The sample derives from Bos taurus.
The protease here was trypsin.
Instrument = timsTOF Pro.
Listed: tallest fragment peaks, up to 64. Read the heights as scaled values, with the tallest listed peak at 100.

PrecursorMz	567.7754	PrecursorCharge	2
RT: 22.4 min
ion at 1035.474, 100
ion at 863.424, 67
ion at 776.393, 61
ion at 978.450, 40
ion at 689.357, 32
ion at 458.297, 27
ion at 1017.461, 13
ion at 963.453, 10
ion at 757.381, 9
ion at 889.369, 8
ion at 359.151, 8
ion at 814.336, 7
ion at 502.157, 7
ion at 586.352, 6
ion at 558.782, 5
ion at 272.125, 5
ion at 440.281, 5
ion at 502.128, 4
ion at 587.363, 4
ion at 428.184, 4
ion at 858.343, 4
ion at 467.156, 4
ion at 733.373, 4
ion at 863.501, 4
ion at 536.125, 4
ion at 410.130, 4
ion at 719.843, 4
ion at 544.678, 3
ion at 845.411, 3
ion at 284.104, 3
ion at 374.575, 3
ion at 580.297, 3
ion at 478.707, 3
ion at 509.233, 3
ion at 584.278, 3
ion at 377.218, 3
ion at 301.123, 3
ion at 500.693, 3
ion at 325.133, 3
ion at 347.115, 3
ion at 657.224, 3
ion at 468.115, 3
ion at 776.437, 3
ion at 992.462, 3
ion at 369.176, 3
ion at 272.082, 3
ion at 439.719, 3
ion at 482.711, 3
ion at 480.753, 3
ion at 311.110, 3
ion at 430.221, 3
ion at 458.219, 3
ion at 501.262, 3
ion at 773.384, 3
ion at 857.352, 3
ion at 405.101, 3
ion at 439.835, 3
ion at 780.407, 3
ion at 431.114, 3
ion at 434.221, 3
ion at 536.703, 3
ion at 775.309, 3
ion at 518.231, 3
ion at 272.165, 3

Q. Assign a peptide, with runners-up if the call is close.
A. VGDSSCQPTIK
Conf.: secure, 99%
Runners-up: nothing close

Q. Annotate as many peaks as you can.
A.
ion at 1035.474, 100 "y10"
ion at 863.424, 67 "y8"
ion at 776.393, 61 "y7"
ion at 978.450, 40 "y9"
ion at 689.357, 32 "y6"
ion at 458.297, 27 "y4"
ion at 1017.461, 13 "y10-H2O"
ion at 963.453, 10 "?"
ion at 757.381, 9 "?"
ion at 889.369, 8 "?"
ion at 359.151, 8 "b4"
ion at 814.336, 7 "?"
ion at 502.157, 7 "?"
ion at 586.352, 6 "y5"
ion at 558.782, 5 "?"
ion at 272.125, 5 "b3"
ion at 440.281, 5 "y4-H2O"
ion at 502.128, 4 "?"
ion at 587.363, 4 "?"
ion at 428.184, 4 "?"
ion at 858.343, 4 "?"
ion at 467.156, 4 "?"
ion at 733.373, 4 "?"
ion at 863.501, 4 "?"
ion at 536.125, 4 "?"
ion at 410.130, 4 "?"
ion at 719.843, 4 "?"
ion at 544.678, 3 "?"
ion at 845.411, 3 "y8-H2O"
ion at 284.104, 3 "?"
ion at 374.575, 3 "?"
ion at 580.297, 3 "?"
ion at 478.707, 3 "?"
ion at 509.233, 3 "y10-H2O^2"
ion at 584.278, 3 "?"
ion at 377.218, 3 "?"
ion at 301.123, 3 "?"
ion at 500.693, 3 "?"
ion at 325.133, 3 "?"
ion at 347.115, 3 "internal-GDSS"
ion at 657.224, 3 "?"
ion at 468.115, 3 "?"
ion at 776.437, 3 "?"
ion at 992.462, 3 "?"
ion at 369.176, 3 "?"
ion at 272.082, 3 "?"
ion at 439.719, 3 "?"
ion at 482.711, 3 "?"
ion at 480.753, 3 "?"
ion at 311.110, 3 "?"
ion at 430.221, 3 "?"
ion at 458.219, 3 "?"
ion at 501.262, 3 "?"
ion at 773.384, 3 "?"
ion at 857.352, 3 "b9-H2O"
ion at 405.101, 3 "?"
ion at 439.835, 3 "?"
ion at 780.407, 3 "?"
ion at 431.114, 3 "?"
ion at 434.221, 3 "?"
ion at 536.703, 3 "?"
ion at 775.309, 3 "?"
ion at 518.231, 3 "y10^2"
ion at 272.165, 3 "?"

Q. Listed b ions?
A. b3 and b4.

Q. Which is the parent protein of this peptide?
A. Zona pellucida sperm-binding protein 2 (ZP2, Q9BH10), residues 393 to 403.

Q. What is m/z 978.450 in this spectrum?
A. m/z 978.450 is identified as y9, representing the last 9 residues (DSSCQPTIK), charge 1+.

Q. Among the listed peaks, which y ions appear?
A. y4, y5, y6, y7, y8, y9 and y10.